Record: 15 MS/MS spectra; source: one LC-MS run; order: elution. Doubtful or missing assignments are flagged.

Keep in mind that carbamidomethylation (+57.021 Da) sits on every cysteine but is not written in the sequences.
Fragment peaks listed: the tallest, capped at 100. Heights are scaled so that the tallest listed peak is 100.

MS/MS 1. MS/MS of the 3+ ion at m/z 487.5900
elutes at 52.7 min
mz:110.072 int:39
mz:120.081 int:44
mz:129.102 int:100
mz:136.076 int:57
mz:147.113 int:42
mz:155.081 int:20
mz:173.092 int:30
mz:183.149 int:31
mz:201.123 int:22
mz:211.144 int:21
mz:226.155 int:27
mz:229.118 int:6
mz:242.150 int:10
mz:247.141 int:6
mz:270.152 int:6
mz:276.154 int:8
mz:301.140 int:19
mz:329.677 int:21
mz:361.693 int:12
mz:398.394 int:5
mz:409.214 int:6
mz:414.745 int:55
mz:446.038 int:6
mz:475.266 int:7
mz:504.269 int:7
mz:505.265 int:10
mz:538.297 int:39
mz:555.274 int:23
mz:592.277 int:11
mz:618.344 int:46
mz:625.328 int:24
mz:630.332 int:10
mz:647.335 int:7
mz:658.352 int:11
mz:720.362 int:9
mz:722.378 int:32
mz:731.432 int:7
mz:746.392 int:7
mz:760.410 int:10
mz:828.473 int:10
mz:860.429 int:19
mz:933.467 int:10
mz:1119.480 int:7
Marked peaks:
| m/z | ion |
|---|---|
| 136.076 | immonium Y |
| 538.297 | y4 |
| 722.378 | y6 |
| 173.092 | a2 |
| 625.328 | y5 |
| 361.693 | y6++ |
| 933.467 | y8 |
| 630.332 | y11++ |
| 720.362 | b7-H2O |
| 409.214 | b4-NH3 |
Hits:
#1 EAPKTPNPSSYIR picked at isotope +1 | fairly confident
Mods: none; Calculated mass: 1458.7467 Da; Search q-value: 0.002; Residues whose order the peaks leave open: E1-A2, P3-T5, P6-N7, S10-R13

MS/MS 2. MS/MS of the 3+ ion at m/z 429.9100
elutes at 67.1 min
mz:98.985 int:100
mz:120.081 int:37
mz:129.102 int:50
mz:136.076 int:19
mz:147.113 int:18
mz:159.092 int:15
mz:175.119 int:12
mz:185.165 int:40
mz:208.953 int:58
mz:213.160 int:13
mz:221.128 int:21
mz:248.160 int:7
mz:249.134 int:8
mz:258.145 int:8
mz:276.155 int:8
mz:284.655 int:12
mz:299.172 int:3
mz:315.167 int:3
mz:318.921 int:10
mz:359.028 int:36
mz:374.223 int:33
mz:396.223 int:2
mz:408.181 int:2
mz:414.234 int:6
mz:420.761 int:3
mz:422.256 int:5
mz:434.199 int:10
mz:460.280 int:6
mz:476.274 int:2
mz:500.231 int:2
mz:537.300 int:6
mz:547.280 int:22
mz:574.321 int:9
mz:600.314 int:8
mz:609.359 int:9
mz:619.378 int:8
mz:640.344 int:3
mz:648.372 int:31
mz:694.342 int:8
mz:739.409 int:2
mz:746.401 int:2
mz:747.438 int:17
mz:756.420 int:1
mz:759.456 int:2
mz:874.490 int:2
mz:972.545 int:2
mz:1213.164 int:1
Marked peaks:
| m/z | ion |
|---|---|
| 129.102 | y1-H2O |
| 147.113 | y1 |
| 159.092 | immonium W |
| 574.321 | y5 |
| 276.155 | y2 |
| 258.145 | y2-H2O |
| 600.314 | b5 |
| 460.280 | y4 |
| 414.234 | b4 |
| 315.167 | b3 |
| 396.223 | b4-H2O |
| 972.545 | y8 |
Hits:
#1 ADKVWINAIEK picked at isotope +1 | fairly confident
Mods: none; Calculated mass: 1285.7030 Da; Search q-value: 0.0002; Residues whose order the peaks leave open: A1-K3, A8-I9

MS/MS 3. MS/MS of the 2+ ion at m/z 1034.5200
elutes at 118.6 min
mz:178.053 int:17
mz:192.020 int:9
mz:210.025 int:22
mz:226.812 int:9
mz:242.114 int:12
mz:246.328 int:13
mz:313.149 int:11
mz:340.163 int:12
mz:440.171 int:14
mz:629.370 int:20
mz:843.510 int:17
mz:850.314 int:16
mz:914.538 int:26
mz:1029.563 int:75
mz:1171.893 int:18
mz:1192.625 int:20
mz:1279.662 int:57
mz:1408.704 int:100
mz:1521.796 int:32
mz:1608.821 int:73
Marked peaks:
| m/z | ion |
|---|---|
| 1408.704 | y12 |
| 1029.563 | y9 |
| 1608.821 | y14 |
| 1279.662 | y11 |
| 1521.796 | y13 |
| 914.538 | y8 |
| 1192.625 | y10 |
| 629.370 | y5 |
| 843.510 | y7 |
| 242.114 | b3-H2O |
| 313.149 | b4-H2O |
Hits:
#1 TGTAQSIESYDATLNLNLR picked at isotope +1 | confident
Mods: none; Calculated mass: 2066.0280 Da; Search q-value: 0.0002; Residues whose order the peaks leave open: T1-Q5, T13-L14, N15-R19

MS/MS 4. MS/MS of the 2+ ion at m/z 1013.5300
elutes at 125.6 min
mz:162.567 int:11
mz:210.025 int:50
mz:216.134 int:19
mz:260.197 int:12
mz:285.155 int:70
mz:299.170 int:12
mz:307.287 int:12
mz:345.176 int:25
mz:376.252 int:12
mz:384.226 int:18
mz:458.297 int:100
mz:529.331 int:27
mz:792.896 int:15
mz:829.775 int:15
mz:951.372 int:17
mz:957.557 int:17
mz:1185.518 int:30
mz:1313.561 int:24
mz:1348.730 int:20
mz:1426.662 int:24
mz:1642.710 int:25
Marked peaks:
| m/z | ion |
|---|---|
| 458.297 | y4 |
| 529.331 | y5 |
| 345.176 | b3 |
| 1348.730 | y12 |
| 216.134 | b2 |
| 957.557 | y9 |
| 260.197 | y2 |
Hits:
#1 SKEFNADLYDTLVAPTLK picked at isotope +1 | fairly confident
#2 SKEFN[Deamidated]ADLYDTLVAPTLK | doubtful
Deamidation and a 13C precursor both add about 1 Da.
Mods: none; Calculated mass: 2024.0466 Da; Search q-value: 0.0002; Residues whose order the peaks leave open: S1-K2, F4-A6, D7-Y9, D10-V13, P15-T16, L17-K18

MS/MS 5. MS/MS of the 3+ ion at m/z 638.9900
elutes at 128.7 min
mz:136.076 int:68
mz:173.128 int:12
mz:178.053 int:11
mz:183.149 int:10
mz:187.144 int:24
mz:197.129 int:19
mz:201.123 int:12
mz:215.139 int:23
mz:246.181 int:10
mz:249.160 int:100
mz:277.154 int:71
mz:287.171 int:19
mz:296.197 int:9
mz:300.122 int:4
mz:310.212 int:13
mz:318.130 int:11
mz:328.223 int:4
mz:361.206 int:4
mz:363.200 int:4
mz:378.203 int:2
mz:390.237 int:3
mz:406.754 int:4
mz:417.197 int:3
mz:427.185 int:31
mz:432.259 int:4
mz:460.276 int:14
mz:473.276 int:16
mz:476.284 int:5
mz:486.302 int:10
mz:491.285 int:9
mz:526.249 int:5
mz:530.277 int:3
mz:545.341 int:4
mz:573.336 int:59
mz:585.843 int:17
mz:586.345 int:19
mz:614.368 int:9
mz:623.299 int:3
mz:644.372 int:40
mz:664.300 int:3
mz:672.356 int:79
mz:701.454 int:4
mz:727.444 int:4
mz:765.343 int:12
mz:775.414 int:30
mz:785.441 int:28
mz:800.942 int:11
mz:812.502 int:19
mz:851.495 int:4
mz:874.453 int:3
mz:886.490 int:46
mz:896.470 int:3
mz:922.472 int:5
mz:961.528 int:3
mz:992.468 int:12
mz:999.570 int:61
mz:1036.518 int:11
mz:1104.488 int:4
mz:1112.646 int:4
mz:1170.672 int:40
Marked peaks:
| m/z | ion |
|---|---|
| 573.336 | y5 |
| 644.372 | y6 |
| 775.414 | y7 |
| 287.171 | y5++ |
| 992.468 | b9 |
| 765.343 | b7 |
| 1036.518 | y9 |
| 922.472 | y8 |
| 476.284 | y4 |
| 363.200 | y3 |
| 664.300 | b6 |
Hits:
#1 SKDFADTLNFMAPLSTR picked at isotope +1 | confident
Mods: none; Calculated mass: 1912.9353 Da; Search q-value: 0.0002; Residues whose order the peaks leave open: S1-D6, S15-R17

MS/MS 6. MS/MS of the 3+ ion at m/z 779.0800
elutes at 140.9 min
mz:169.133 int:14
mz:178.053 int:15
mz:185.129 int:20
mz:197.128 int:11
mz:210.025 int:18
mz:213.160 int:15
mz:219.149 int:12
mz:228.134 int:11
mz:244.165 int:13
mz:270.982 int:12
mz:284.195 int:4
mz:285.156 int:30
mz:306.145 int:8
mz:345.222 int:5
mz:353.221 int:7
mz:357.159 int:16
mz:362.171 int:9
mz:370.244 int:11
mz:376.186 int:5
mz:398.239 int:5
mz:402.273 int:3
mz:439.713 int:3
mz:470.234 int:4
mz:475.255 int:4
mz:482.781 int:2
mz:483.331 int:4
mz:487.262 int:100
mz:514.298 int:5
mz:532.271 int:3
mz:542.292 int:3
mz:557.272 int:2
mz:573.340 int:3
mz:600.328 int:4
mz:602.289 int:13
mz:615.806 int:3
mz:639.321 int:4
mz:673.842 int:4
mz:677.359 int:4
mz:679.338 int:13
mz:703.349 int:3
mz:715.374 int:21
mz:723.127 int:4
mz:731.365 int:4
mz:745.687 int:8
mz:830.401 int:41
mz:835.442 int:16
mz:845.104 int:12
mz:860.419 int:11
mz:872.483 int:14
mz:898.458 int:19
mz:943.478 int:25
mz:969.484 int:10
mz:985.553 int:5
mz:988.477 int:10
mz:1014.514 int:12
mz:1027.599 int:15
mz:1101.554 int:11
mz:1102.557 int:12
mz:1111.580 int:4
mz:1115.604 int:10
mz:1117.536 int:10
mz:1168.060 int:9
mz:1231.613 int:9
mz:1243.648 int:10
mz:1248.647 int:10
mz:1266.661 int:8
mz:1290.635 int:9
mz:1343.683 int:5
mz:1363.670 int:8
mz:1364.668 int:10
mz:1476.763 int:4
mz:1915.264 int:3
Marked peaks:
| m/z | ion |
|---|---|
| 487.262 | y4 |
| 830.401 | y7 |
| 285.156 | b3 |
| 943.478 | y8 |
| 715.374 | y6 |
| 602.289 | y5 |
| 1014.514 | y9 |
| 1102.557 | y19-H2O++ |
| 370.244 | a4 |
| 969.484 | y16++ |
| 1290.635 | y11 |
| 398.239 | b4 |
| 470.234 | y4-NH3 |
Hits:
#1 LGNILN[Deamidated]QYKEFAIDLDPNTR | tentative
#2 LGNILNQYKEFAIDLDPNTR picked at isotope +1 | doubtful
#3 LGNILNQ[Deamidated]YKEFAIDLDPNTR | doubtful
Deamidation and a 13C precursor both add about 1 Da.

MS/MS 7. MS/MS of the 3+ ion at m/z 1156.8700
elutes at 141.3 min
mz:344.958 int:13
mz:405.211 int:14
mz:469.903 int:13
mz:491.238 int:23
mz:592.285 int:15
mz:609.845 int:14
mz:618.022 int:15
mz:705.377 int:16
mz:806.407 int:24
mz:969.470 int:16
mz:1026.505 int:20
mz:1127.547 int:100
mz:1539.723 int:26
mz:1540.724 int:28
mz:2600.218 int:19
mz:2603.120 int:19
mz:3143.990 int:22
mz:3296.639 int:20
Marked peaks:
| m/z | ion |
|---|---|
| 1127.547 | y10 |
| 1540.724 | y14 13C |
| 1539.723 | y14 |
| 806.407 | y7 |
| 491.238 | y4 |
| 1026.505 | y9 |
| 705.377 | y6 |
| 969.470 | y8 |
| 592.285 | y5 |
| 405.211 | b4 |
Hits:
#1 TGVFVGCSASETSGMLTQDPDTVTGYTLTGCVR picked at isotope +1 | fairly confident
Mods: only the fixed ones; Calculated mass: 3466.5691 Da; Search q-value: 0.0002; Residues whose order the peaks leave open: T1-F4, V5-D19, P20-V23, G30-R33

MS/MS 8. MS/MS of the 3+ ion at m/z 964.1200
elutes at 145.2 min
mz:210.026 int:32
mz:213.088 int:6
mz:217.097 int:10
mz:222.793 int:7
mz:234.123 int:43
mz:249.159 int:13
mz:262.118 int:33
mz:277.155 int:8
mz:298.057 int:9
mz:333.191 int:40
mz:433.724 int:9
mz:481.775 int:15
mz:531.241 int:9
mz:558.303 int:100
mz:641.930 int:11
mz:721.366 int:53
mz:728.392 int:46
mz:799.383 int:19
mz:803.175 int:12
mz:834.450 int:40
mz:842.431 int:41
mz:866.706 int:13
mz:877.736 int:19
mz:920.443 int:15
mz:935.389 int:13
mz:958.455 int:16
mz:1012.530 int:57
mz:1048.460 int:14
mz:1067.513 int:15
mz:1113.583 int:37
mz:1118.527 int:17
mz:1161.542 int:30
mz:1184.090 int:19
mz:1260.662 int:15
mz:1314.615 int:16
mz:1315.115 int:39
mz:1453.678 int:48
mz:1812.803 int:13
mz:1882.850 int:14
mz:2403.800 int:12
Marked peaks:
| m/z | ion |
|---|---|
| 558.303 | y5 |
| 721.366 | y6 |
| 234.123 | a2 |
| 834.450 | y7 |
| 333.191 | y2 |
| 1315.115 | y21++ 13C |
| 262.118 | b2 |
| 1161.542 | b9 |
| 799.383 | y13++ |
| 1184.090 | y19++ |
| 1314.615 | y21++ |
| 481.775 | y8++ |
| 1048.460 | b8 |
| 935.389 | b7 |
| 249.159 | internal IY-CO |
| 277.155 | internal IY |
Hits:
#1 NFTCFQHLIMFDEEDKIYPGAWK picked at isotope +1 | confident
Mods: only the fixed ones; Calculated mass: 2888.3302 Da; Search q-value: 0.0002; Residues whose order the peaks leave open: N1-F2, T3-C4, F5-H7, F11-D15, P19-A21, W22-K23

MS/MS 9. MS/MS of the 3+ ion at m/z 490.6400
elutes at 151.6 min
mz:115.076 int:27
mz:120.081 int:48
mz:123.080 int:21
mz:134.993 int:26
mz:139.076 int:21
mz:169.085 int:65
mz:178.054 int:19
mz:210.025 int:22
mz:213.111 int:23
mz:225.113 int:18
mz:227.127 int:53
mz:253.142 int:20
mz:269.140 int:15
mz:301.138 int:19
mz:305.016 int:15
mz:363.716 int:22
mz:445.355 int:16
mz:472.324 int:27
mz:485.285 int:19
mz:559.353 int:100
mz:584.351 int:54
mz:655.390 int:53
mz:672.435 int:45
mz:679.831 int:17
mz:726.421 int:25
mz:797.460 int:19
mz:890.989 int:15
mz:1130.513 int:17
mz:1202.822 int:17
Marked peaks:
| m/z | ion |
|---|---|
| 559.353 | y5 |
| 584.351 | b6 |
| 655.390 | b7 |
| 672.435 | y6 |
| 472.324 | y4 |
| 726.421 | b8 |
| 363.716 | b8++ |
| 485.285 | b5 |
| 797.460 | b9 |
Hits:
#1 RGASIVAAAISALLR picked at isotope +1 | confident
Mods: none; Calculated mass: 1467.8885 Da; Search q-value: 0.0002; Residues whose order the peaks leave open: R1-I5, A12-R15

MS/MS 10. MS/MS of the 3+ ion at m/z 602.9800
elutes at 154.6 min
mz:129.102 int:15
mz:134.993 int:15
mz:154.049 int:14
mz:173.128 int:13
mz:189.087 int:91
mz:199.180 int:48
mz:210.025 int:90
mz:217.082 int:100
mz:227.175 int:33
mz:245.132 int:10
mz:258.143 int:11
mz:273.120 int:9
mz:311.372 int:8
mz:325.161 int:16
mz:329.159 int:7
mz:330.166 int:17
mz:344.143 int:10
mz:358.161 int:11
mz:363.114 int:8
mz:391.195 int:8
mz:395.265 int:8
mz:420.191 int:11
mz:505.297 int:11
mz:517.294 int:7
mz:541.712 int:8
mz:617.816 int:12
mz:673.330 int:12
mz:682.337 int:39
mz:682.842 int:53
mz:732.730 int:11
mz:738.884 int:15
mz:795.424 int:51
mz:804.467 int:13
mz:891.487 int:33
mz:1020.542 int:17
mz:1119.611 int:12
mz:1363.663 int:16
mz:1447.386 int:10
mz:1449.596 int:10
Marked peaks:
| m/z | ion |
|---|---|
| 217.082 | b2 |
| 189.087 | a2 |
| 682.842 | y11++ 13C |
| 795.424 | y13++ |
| 199.180 | internal LI-CO |
| 682.337 | y11++ |
| 891.487 | y7 |
| 227.175 | internal LI |
| 330.166 | b3 |
| 1020.542 | y8 |
| 1363.663 | y11 |
| 129.102 | y1-H2O |
| 738.884 | y12++ |
| 804.467 | y6 |
| 673.330 | y11-H2O++ |
| 617.816 | y10++ |
| 1119.611 | y9 |
| 505.297 | y4 |
| 258.143 | y2-H2O |
| 358.161 | internal IED |
| 344.143 | internal EDV |
Hits:
#1 SELIEDVESWLTKEK picked at isotope +1 | confident
Mods: none; Calculated mass: 1804.9095 Da; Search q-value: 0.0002; Residues whose order the peaks leave open: S1-E2, W10-L11, T12-K15

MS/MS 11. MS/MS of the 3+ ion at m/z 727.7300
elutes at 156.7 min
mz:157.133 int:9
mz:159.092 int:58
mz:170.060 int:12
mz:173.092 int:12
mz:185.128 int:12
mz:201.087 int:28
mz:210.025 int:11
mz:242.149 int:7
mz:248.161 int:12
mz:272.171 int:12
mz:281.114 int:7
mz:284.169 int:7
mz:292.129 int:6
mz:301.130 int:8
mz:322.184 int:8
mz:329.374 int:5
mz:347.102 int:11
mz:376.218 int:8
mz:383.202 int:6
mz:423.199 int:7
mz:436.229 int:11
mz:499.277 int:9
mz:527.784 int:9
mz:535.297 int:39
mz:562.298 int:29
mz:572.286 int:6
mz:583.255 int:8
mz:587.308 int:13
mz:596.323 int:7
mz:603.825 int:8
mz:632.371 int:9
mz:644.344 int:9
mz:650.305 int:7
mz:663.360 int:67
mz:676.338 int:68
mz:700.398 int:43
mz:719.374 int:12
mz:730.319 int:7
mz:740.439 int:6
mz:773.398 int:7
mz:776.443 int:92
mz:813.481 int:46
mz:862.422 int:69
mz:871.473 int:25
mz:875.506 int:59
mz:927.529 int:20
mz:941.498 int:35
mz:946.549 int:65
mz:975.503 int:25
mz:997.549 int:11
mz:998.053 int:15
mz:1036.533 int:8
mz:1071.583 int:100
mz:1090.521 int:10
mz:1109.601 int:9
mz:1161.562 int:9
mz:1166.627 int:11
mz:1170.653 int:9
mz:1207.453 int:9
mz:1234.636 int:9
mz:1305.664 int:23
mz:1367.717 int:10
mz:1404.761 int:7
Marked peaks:
| m/z | ion |
|---|---|
| 1071.583 | b10 |
| 776.443 | y6 |
| 663.360 | y5 |
| 946.549 | y8 |
| 875.506 | y7 |
| 813.481 | b7 |
| 700.398 | b6 |
| 535.297 | y4 |
| 1305.664 | b12 |
| 927.529 | b8 |
| 587.308 | b5 |
| 1166.627 | y10 |
| 436.229 | y3 |
| 997.549 | b9-NH3 |
| 1367.717 | y12 |
| 1234.636 | b11 |
| 527.784 | b10-NH3++ |
| 499.277 | b9-NH3++ |
| 1109.601 | y9 |
| 644.344 | b12-H2O++ |
| 322.184 | y2 |
| 1404.761 | b13 |
| 242.149 | internal LQ |
| 292.129 | internal GYA |
Hits:
#1 RDLTTLLNSGYAVLQVNFR picked at isotope +1 | confident
Mods: none; Calculated mass: 2179.1750 Da; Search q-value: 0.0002; Residues whose order the peaks leave open: R1-T5, F18-R19

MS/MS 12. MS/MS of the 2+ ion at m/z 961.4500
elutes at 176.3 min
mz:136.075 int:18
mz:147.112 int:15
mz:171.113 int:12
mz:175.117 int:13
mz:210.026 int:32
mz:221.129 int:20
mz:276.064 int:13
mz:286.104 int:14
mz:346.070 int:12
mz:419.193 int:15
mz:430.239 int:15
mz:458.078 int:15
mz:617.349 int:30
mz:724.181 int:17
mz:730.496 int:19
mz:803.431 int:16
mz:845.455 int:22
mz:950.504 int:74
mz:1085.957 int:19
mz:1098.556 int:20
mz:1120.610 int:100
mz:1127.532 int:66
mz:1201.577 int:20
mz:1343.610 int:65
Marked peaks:
| m/z | ion |
|---|---|
| 1120.610 | y9 |
| 950.504 | y7 |
| 617.349 | y5 |
| 221.129 | a2 |
| 136.075 | immonium Y |
| 803.431 | y6 |
| 147.112 | y1 |
| 276.064 | internal CD |
| 171.113 | internal GI |
Hits:
#1 FTCDNYGIFWEDLLK picked at isotope +1 | fairly confident
Mods: only the fixed ones; Calculated mass: 1919.8764 Da; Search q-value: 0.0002; Residues whose order the peaks leave open: F1-Y6, G7-I8, E11-L14

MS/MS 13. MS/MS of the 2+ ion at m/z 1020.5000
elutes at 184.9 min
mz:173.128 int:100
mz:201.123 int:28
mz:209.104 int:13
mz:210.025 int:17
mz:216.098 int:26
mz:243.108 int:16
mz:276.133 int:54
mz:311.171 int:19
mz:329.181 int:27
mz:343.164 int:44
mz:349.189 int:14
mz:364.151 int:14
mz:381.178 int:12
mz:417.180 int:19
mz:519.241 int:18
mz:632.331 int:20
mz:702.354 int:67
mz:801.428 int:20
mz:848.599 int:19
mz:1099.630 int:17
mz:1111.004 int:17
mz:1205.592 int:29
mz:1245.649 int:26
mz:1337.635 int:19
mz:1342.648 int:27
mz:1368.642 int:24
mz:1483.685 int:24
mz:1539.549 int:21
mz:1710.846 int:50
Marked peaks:
| m/z | ion |
|---|---|
| 173.128 | a2 |
| 702.354 | y6 |
| 276.133 | internal QF |
| 343.164 | internal GGLD |
| 1205.592 | y10 |
| 201.123 | b2 |
| 329.181 | b3 |
| 216.098 | y2-H2O |
| 1483.685 | y12 |
| 1368.642 | y11 |
| 801.428 | y7 |
| 311.171 | b3-H2O |
| 1337.635 | b12 |
| 243.108 | internal QGG |
| 364.151 | y3-NH3 |
| 209.104 | internal HA |
| 381.178 | y3 |
Hits:
#1 SIQGGLDYEQFVHALFQS picked at isotope +1 | fairly confident
Mods: none; Calculated mass: 2037.9796 Da; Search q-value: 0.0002; Residues whose order the peaks leave open: S1-I2, G4-L6, E9-F11, H13-L15, F16-S18

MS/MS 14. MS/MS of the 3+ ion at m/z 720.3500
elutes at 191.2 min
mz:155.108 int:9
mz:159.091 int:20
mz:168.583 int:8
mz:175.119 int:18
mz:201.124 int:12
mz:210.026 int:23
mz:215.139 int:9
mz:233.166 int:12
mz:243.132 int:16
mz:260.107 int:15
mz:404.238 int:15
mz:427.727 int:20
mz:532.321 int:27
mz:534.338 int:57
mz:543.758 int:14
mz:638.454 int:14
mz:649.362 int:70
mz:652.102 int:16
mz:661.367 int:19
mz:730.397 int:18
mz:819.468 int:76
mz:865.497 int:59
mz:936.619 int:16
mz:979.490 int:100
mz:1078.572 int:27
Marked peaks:
| m/z | ion |
|---|---|
| 979.490 | y8 |
| 819.468 | y7 |
| 649.362 | y5 |
| 534.338 | y4 |
| 1078.572 | y9 |
| 159.091 | immonium W |
| 175.119 | y1 |
| 260.107 | internal VC |
| 201.124 | internal SL |
Hits:
#1 FDSLSSQWEVCVADIVFR picked at isotope +1 | fairly confident
Mods: only the fixed ones; Calculated mass: 2157.0201 Da; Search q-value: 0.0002; Residues whose order the peaks leave open: F1-E9, V12-A13, I15-F17

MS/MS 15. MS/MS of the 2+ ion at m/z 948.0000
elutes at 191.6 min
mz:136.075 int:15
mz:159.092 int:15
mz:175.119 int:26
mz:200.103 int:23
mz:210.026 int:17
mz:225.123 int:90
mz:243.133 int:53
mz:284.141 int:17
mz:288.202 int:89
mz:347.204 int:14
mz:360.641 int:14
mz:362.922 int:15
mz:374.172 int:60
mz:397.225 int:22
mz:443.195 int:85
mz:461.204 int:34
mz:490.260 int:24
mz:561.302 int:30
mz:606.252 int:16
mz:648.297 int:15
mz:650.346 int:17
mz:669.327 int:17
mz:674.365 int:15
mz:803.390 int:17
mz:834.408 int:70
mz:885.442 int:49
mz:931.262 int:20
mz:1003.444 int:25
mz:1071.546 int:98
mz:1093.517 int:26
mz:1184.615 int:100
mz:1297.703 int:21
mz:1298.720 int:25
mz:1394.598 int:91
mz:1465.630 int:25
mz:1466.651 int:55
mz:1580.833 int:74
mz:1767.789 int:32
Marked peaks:
| m/z | ion |
|---|---|
| 1184.615 | y10 |
| 1071.546 | y9 |
| 1580.833 | y13 |
| 885.442 | y7 |
| 175.119 | y1 |
| 200.103 | b2 |
| 397.225 | internal PWL |
| 1297.703 | y11 |
| 159.092 | immonium W |
| 136.075 | immonium Y |
| 347.204 | y3 |
Hits:
#1 AQNPWLLSVYEFVATR picked at isotope +1 | fairly confident
#2 AQN[Deamidated]PWLLSVYEFVATR | doubtful
Deamidation and a 13C precursor both add about 1 Da.
Mods: none; Calculated mass: 1892.9785 Da; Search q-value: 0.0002; Residues whose order the peaks leave open: A1-Q2, P4-W5, S8-V9, Y10-V13, A14-T15

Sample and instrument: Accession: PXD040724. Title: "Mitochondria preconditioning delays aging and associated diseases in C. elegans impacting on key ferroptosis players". Sample origin: Caenorhabditis elegans. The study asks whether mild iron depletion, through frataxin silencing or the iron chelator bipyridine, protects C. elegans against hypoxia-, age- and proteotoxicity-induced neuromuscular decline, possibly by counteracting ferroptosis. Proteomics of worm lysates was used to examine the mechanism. Protease: trypsin. Instrument of acquisition: Q Exactive.